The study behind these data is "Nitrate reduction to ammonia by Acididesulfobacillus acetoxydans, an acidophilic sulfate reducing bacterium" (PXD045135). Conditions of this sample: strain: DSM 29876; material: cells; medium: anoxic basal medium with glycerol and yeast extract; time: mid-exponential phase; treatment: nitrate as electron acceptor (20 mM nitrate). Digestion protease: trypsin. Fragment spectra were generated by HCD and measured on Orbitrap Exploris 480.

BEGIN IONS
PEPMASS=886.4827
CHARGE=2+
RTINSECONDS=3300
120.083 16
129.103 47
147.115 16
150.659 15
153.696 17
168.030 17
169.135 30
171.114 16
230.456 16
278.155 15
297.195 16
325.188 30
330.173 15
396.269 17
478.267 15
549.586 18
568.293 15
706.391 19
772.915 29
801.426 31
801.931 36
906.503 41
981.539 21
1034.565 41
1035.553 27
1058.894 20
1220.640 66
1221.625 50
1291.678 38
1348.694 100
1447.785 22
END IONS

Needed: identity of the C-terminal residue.
That is lysine (K).

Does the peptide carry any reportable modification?
No, none to report.

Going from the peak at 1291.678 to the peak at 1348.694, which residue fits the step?
With a residue mass of 57.021, glycine (G) matches the gap of 57.016.

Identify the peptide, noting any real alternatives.
VAGPVGAWQSILDSIMK [99%]

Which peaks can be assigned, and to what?
1348.694 is y12, 1220.640 is y10, 129.103 is y1-H2O, 1034.565 is y9, 906.503 is y8, 1291.678 is y11, 801.931 is y15 2+ 13C, 801.426 is y15 2+, 325.188 is b4, 772.915 is y14 2+, 1447.785 is y13, 706.391 is y6, 171.114 is b2, 297.195 is a4, 147.115 is y1, 478.267 is y4, 278.155 is y2

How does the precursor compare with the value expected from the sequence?
Compared with the calculated m/z (886.4742), the error amounts to +9.6 ppm.